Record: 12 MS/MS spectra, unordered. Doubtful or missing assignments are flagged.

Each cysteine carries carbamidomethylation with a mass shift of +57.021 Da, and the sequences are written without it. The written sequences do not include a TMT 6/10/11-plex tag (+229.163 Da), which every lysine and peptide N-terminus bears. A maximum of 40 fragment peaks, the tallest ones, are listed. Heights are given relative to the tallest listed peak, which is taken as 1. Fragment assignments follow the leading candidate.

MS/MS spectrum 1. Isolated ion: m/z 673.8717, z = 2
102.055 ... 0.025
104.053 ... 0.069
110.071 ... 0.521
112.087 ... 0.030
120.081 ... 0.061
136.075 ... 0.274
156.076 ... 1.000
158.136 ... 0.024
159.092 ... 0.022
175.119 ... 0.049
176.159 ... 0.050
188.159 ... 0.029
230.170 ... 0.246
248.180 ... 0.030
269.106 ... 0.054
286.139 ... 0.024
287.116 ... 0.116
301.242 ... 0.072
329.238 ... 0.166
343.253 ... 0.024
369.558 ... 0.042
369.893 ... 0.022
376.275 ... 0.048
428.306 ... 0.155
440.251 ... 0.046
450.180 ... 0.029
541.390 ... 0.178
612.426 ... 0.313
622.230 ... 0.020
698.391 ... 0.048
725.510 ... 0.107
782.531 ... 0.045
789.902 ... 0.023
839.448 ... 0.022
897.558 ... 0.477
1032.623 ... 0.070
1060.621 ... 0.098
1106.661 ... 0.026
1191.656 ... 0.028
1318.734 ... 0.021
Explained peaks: 156.076 y1 +H; 287.116 y2 +M; 450.180 y3 +Y; 622.230 y5 +GD; 329.238 b1 +V; 428.306 b2 +V; 541.390 b3 +L; 612.426 b4 +A; 725.510 b5 +L; 782.531 b6 +G; 897.558 b7 +D; 1060.621 b8 +Y; 1191.656 b9 +M; 269.106 y2-H2O; 301.242 a1; 1032.623 a8; 286.139 int(LGD); 104.053 immonium M; 110.071 immonium H; 136.075 immonium Y; 230.170 intact tag
Possible identities:
  VVLALGDYMH: 0.99
Precursor neutral mass: 1345.729 Da; Order taken from the database: none

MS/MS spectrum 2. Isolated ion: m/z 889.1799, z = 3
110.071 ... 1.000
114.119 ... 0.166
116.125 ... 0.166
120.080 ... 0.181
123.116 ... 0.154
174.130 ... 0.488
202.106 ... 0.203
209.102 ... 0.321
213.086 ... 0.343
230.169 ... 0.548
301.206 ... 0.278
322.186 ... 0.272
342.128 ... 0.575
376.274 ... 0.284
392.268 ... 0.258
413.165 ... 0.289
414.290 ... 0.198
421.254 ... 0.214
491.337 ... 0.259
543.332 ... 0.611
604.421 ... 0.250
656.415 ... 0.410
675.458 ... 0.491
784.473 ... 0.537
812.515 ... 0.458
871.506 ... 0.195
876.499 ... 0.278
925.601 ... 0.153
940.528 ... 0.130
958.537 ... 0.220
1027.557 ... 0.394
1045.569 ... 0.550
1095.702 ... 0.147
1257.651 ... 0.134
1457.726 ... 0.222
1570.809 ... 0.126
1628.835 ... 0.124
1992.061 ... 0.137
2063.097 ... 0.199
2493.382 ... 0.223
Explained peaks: -
Possible identities: unassigned
Precursor neutral mass: 2664.518 Da

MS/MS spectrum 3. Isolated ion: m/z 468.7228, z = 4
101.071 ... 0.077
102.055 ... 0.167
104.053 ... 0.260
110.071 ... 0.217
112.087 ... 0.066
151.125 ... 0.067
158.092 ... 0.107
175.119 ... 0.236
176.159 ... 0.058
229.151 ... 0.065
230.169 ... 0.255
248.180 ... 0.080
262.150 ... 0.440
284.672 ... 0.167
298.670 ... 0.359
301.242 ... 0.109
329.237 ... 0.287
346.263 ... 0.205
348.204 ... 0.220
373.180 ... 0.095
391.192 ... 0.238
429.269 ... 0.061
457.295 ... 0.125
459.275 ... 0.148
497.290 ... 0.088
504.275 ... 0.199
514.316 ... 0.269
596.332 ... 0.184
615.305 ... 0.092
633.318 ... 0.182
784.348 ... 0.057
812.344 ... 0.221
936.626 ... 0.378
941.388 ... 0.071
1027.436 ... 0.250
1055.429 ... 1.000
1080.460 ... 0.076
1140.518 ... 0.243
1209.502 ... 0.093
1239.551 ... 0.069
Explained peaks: 175.119 y1 +R; 262.150 y2 +S; 391.192 y3 +E; 504.275 y4 +L; 633.318 y5 +E; 329.237 b1 +V; 457.295 b2 +Q; 514.316 b3 +G; 941.388 b6 +MEE(+37.95); 1055.429 b7 +N; 1239.551 b9 +LA; 158.092 y1-NH3; 373.180 y3-H2O; 615.305 y5-H2O; 1080.460 y9-H2O; 1209.502 y10-H2O; 497.290 b3-NH3; 301.242 a1; 1027.436 a7; 101.071 immonium Q; 102.055 immonium E; 104.053 immonium M; 112.087 immonium R-NH3; 230.169 intact tag
Possible identities:
  VQGMEENLAELESR and a calcium ion in place of two protons (+37.947 Da), position not fixed by the fragments: 0.90
Precursor neutral mass: 1870.862 Da

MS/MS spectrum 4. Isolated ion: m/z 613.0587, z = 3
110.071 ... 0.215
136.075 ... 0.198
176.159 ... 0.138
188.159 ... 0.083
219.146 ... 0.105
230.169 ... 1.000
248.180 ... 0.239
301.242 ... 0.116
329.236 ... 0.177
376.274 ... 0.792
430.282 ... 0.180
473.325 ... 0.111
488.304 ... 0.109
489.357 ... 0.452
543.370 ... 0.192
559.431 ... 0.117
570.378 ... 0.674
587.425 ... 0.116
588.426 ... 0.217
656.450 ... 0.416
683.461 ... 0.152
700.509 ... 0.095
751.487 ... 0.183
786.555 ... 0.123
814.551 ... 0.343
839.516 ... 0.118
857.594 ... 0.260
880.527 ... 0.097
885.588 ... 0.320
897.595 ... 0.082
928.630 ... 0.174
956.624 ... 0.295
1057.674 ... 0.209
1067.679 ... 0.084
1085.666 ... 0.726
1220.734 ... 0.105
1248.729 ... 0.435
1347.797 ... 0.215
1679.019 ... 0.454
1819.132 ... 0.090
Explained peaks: 376.274 y1 +K; 489.357 y2 +I; 588.426 y3 +V; 751.487 y4 +Y; 880.527 y5 +E; 587.425 b1 +K; 700.509 b2 +L; 814.551 b3 +N; 885.588 b4 +A; 956.624 b5 +A; 1085.666 b6 +E; 1248.729 b7 +Y; 1347.797 b8 +V; 559.431 a1; 786.555 a3; 857.594 a4; 928.630 a5; 1057.674 a6; 1220.734 a7; 136.075 immonium Y; 230.169 intact tag
Possible identities:
  KLNAAEYVIK via the M+1 peak: 0.99
Precursor neutral mass: 1836.154 Da (M+1 peak); Order taken from the database: none

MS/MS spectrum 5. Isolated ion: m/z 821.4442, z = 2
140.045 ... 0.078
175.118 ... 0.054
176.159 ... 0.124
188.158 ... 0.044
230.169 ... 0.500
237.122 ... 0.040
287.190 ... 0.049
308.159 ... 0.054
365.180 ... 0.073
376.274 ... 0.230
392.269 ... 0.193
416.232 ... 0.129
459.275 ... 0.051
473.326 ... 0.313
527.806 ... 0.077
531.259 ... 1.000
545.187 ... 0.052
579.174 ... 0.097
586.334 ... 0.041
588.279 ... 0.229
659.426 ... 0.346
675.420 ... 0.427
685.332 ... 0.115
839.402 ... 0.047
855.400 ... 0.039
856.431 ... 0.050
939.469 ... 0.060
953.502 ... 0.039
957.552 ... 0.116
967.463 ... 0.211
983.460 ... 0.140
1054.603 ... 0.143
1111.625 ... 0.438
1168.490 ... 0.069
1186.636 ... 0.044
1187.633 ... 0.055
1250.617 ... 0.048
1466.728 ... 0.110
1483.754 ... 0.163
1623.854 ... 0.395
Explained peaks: 376.274 y1 +K; 659.426 y4 +P(+15.99)GI; 957.552 y7 +P(+15.99)GQ; 1054.603 y8 +P; 527.806 y8(2+); 1111.625 y9 +G; 287.190 b1 +G; 416.232 b2 +E; 531.259 b3 +D; 588.279 b4 +G; 685.332 b5 +P; 855.400 b7 +P(+15.99)G; 983.460 b8 +Q; 230.169 intact tag
Possible identities:
  GEDGPP(+15.99)GQP(+15.99)GIK: 0.45
Precursor neutral mass: 1640.874 Da

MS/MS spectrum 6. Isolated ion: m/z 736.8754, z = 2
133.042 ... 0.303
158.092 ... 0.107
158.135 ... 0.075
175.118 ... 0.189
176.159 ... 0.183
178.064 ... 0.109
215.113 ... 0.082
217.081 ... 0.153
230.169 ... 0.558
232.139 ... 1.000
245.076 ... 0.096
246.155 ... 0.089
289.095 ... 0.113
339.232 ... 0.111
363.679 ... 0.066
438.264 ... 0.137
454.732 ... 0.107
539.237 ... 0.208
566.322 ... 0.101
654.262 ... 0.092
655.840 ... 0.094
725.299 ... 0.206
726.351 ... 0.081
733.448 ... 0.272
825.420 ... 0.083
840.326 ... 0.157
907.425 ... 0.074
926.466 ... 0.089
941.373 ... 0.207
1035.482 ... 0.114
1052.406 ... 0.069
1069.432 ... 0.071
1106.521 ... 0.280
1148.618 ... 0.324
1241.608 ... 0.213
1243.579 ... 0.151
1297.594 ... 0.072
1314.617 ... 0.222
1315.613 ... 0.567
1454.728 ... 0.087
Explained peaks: 175.118 y1 +R; 232.139 y2 +G; 907.425 y8; 1035.482 y9 +Q; 1106.521 y10 +A; 438.264 b2 +HA; 566.322 b3 +Q; 726.351 b4 +C; 825.420 b5 +V; 926.466 b6 +T; 1241.608 b9 +LSD; 158.092 y1-NH3; 215.113 y2-NH3; 454.732 b6-H2O(2+); 339.232 a1; 133.042 immonium C(cam); 230.169 intact tag
Possible identities:
  HAQCVTLSDGR: 0.99
Precursor neutral mass: 1471.736 Da; Order taken from the database: L7-D9

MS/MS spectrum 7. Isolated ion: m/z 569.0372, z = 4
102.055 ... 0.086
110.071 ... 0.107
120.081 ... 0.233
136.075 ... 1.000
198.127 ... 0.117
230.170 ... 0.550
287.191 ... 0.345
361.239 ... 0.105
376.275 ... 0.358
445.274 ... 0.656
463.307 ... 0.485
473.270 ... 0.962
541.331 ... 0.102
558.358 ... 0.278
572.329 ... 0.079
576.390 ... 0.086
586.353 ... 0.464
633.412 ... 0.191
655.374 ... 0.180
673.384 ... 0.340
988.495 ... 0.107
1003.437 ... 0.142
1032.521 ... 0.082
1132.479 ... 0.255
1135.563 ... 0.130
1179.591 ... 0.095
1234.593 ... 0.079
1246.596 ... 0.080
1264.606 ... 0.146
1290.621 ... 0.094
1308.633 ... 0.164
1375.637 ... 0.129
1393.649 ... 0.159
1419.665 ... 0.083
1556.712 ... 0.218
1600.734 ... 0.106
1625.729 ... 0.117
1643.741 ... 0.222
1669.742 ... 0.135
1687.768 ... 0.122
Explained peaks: 376.275 y1 +K; 463.307 y2 +S; 576.390 y3 +L; 633.412 y4 +G; 1308.633 y9; 1600.734 y11 +YE; 1687.768 y12 +S; 287.191 b1 +G; 473.270 b2 +W; 586.353 b3 +L; 673.384 b4 +S; 1132.479 b7 +YEE(+37.95); 1290.621 y9-H2O; 1419.665 y10-H2O; 655.374 b4-H2O; 445.274 a2; 558.358 a3; 102.055 immonium E; 120.081 immonium F; 136.075 immonium Y; 230.170 intact tag
Possible identities:
  GWLSYEEFPYTGLSK with a calcium ion in place of two protons (+37.947 Da); the site is not settled: 0.90
Precursor neutral mass: 2272.120 Da

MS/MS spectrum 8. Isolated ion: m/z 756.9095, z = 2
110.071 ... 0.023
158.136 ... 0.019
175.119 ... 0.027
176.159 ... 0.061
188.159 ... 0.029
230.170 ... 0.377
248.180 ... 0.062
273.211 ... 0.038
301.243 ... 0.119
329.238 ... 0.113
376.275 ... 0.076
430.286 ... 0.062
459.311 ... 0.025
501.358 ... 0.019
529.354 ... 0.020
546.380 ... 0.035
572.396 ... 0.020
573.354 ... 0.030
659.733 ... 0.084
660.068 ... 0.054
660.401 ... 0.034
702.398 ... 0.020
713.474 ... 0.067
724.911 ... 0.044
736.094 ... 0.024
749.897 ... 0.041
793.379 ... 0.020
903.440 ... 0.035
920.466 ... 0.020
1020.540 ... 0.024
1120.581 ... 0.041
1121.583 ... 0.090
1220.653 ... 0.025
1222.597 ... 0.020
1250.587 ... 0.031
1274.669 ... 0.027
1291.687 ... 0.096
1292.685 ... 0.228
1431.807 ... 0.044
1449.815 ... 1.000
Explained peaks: 376.275 y1 +K; 329.238 b1 +V; 430.286 b2 +T; 529.354 b3 +V; 459.311 y2-CH4SO; 573.354 y3-CH4SO; 702.398 y4-CH4SO; 920.466 y5-CH4SO; 1120.581 y7-CH4SO; 301.243 a1; 501.358 a3; 724.911 parent-CH4SO(2+); 230.170 intact tag
Possible identities:
  VTVW(+31.99)ENM(+15.99)K: 0.35
Precursor neutral mass: 1511.804 Da

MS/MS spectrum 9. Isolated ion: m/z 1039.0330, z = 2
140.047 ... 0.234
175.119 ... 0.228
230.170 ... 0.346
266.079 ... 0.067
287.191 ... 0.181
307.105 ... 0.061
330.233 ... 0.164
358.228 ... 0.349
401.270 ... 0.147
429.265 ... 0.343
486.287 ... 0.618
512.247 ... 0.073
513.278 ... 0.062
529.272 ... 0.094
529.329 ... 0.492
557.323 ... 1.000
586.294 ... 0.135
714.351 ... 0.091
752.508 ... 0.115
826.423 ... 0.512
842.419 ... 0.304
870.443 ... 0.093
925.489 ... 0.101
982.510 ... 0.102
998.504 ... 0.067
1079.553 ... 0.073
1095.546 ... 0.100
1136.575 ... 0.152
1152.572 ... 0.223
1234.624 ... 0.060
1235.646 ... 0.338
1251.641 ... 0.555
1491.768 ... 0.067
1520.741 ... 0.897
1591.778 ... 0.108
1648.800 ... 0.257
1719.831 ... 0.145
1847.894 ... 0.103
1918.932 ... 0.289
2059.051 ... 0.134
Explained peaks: 175.119 y1 +R; 529.272 y5; 586.294 y6 +G; 714.351 y7 +Q; 870.443 y9 +GV; 998.504 y10 +Q; 1095.546 y11 +P; 1152.572 y12 +G; 1251.641 y13 +V; 1520.741 y16 +PGD; 1591.778 y17 +A; 1648.800 y18 +G; 1719.831 y19 +A; 287.191 b1 +G; 358.228 b2 +A; 429.265 b3 +A; 486.287 b4 +G; 557.323 b5 +A; 826.423 b8 +PGD; 925.489 b9 +V; 982.510 b10 +G; 1491.768 b15; 512.247 y5-NH3; 1234.624 y13-NH3; 330.233 a2; 401.270 a3; 529.329 a5; 230.170 intact tag
Possible identities:
  GAAGAPGDVGPQGVQGP(+15.99)P(+15.99)GAR: 0.70
Precursor neutral mass: 2076.051 Da

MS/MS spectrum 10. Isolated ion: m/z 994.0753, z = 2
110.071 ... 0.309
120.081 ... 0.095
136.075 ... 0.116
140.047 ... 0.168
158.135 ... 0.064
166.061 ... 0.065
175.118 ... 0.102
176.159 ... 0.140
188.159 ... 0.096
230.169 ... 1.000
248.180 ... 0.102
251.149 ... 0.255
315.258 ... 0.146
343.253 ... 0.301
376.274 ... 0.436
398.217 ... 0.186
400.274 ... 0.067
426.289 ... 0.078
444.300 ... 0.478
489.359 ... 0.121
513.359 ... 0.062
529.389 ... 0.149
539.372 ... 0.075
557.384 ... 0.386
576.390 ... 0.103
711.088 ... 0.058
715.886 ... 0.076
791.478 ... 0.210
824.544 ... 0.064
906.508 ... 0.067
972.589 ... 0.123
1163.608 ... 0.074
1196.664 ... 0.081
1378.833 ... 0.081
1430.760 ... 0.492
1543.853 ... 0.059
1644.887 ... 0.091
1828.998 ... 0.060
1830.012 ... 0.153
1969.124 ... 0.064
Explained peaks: 376.274 y1 +K; 489.359 y2 +L; 576.390 y3 +S; 791.478 y5 +SQ; 906.508 y6 +D; 1163.608 y8 +QE; 1430.760 y11 +PGL; 715.886 y11(2+); 1543.853 y12 +L; 1644.887 y13 +T; 343.253 b1 +L; 444.300 b2 +T; 557.384 b3 +L; 824.544 b6 +PGL; 1196.664 b9 +QED; 426.289 b2-H2O; 539.372 b3-H2O; 315.258 a1; 529.389 a3; 230.169 intact tag
Possible identities:
  LTLPGLQEDSQSLK: 0.75
Precursor neutral mass: 1986.136 Da

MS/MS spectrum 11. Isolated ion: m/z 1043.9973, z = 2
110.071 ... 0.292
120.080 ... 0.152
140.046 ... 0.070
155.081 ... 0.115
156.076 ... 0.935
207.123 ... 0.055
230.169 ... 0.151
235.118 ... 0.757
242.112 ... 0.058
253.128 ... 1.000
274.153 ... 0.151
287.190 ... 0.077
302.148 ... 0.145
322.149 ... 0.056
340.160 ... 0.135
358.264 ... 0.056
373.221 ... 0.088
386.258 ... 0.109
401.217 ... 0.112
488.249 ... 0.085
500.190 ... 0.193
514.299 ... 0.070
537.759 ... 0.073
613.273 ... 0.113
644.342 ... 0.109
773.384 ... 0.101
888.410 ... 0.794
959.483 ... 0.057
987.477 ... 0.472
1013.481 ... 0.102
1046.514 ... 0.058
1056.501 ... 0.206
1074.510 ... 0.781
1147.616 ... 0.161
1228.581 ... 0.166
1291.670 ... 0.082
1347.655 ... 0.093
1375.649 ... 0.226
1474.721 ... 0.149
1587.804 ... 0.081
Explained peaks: 156.076 y1 +H; 253.128 y2 +P; 340.160 y3 +S; 500.190 y4 +C; 613.273 y5 +L; 1013.481 y9; 287.190 b1 +G; 386.258 b2 +V; 644.342 b4 +EE; 773.384 b5 +E; 888.410 b6 +D; 987.477 b7 +V; 1074.510 b8 +S; 1228.581 b10 +PG; 1375.649 b11 +F; 1474.721 b12 +V; 1587.804 b13 +L; 235.118 y2-H2O; 322.149 y3-H2O; 1056.501 b8-H2O; 358.264 a2; 959.483 a7; 1046.514 a8; 1347.655 a11; 155.081 int(PG); 242.112 int(SPG); 302.148 int(PGF); 401.217 int(PGFV); 514.299 int(PGFVL); 110.071 immonium H; 120.080 immonium F; 230.169 intact tag
Possible identities:
  GVEEEDVSPGFVLCSPH: 0.99
Precursor neutral mass: 2085.980 Da; Order taken from the database: P9-G10

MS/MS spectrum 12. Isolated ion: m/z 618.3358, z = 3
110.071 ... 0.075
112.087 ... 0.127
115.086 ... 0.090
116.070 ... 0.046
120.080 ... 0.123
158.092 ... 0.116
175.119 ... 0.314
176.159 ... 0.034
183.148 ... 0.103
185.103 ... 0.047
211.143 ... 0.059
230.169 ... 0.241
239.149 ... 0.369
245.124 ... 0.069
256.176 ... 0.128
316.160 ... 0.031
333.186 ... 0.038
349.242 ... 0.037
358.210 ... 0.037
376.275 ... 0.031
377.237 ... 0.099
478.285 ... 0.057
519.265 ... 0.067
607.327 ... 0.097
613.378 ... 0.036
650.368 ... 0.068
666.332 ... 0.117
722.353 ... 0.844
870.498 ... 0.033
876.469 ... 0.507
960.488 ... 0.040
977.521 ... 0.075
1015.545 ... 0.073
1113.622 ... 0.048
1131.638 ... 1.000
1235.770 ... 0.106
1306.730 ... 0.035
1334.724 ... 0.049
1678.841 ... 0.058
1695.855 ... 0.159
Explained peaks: 175.119 y1 +R; 333.186 y3 +AS; 519.265 y4 +W; 666.332 y5 +F; 876.469 y7 +PI; 1131.638 y9 +VR; 377.237 b1 +F; 478.285 b2 +T; 607.327 b3 +E; 722.353 b4 +D; 977.521 b6 +VR; 1334.724 b9 +PIF; 158.092 y1-NH3; 245.124 y2-NH3; 316.160 y3-NH3; 1015.545 y8-NH3; 1113.622 y9-H2O; 960.488 b6-NH3; 349.242 a1; 1306.730 a9; 183.148 int(PI-CO); 211.143 int(PI); 256.176 int(VR); 358.210 int(PIF); 112.087 immonium R-NH3; 120.080 immonium F; 230.169 intact tag
Possible identities:
  FTEDVRPIFWASR: 0.99
Precursor neutral mass: 1851.986 Da; Order taken from the database: V5-R6, P7-I8, A11-S12

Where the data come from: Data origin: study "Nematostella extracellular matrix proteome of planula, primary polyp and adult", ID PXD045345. organism=Nematostella vectensis. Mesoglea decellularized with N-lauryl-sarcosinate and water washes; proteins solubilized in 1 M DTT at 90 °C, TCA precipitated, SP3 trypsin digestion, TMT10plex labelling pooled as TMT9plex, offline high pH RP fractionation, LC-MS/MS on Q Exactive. The proteins underwent trypsin digestion. Instrument = Q Exactive.